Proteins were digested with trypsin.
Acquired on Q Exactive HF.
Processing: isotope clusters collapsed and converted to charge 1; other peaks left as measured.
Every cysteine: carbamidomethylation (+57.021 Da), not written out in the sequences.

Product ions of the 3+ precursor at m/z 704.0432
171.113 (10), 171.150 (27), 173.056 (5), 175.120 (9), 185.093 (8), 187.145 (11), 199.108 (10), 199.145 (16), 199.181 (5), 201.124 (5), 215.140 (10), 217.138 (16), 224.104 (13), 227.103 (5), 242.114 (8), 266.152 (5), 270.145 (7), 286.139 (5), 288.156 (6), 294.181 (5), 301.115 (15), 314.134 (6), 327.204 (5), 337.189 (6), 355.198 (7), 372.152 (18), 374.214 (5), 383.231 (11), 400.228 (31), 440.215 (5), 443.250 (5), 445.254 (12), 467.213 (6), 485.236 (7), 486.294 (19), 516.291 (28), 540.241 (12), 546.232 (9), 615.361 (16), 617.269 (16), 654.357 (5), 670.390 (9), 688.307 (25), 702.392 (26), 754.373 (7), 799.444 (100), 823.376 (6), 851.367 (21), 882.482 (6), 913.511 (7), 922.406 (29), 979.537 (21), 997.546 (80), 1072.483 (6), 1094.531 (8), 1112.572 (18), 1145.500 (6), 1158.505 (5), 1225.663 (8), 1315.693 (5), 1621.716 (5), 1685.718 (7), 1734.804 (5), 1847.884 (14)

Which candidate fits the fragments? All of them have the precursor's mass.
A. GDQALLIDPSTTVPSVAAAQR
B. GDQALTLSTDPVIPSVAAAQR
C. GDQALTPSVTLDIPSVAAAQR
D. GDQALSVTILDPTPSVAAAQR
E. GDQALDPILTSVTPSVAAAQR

D: GDQALSVTILDPTPSVAAAQR. Per candidate, the matched b and y ions number 12 for A, 12 for B, 12 for C, 15 for D and 12 for E.

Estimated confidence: 99%
Fragment matches: y_1 (175.120), y_3 (374.214), y_4 (445.254), y_5 (516.291), y_6 (615.361), y_7 (702.392), y_8 (799.444), y_8^2 (400.228), y_10 (997.546), y_11 (1112.572), y_12 (1225.663), b_2 (173.056), b_3 (301.115), b_4 (372.152), b_5 (485.236), y_9-H2O (882.482), y_10-H2O (979.537), b_8-H2O (754.373), VA internal (171.113), PS internal (185.093), TI-CO internal (187.145), PT internal (199.108), LS internal (201.124), TI internal (215.140), SVT-H2O internal (270.145), TPS internal (286.139), SVT internal (288.156), DPT internal (314.134), PSVA internal (355.198), TILD internal (443.250)